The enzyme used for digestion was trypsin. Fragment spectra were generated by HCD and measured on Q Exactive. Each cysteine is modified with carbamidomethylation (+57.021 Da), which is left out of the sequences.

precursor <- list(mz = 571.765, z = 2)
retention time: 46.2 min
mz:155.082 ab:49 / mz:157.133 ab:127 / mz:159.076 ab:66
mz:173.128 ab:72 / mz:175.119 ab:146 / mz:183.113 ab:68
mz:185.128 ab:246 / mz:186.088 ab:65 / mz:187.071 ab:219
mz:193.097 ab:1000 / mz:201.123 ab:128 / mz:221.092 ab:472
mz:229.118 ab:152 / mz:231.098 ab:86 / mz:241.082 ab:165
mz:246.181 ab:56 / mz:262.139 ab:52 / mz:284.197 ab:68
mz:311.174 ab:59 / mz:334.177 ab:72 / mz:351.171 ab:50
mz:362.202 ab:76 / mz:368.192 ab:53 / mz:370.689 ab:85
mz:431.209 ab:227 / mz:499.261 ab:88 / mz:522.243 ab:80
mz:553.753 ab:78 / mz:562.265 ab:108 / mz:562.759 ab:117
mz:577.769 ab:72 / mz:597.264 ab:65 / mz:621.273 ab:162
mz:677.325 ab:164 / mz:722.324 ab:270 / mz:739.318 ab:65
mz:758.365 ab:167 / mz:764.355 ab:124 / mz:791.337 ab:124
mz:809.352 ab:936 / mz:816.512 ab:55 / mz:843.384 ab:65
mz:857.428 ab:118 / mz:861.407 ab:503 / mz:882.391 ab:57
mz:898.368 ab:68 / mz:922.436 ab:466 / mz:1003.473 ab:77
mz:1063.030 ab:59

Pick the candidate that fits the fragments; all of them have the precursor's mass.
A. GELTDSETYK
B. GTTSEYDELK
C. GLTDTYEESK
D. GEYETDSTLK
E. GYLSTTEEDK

GYLSTTEEDK, option E.

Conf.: 99%
Peak labels: int(LS-28) (173.13), int(LS-18) (183.11), a2 (193.10), int(LS) (201.12), b2 (221.09), int(TE) (231.10), y2 (262.14), b3 (334.18), precursor-18^2 (562.76), y5 (621.27), y6 (722.32), y7-18 (791.34), y7 (809.35), y8 (922.44)
Apparently also in the isolation window: GEVEEEGEVCVHSQK, 3+, precursor 572.59. Ions: b2 (187.07), y3 (362.20), y4 (499.26), y6 (758.37), y7 (857.43)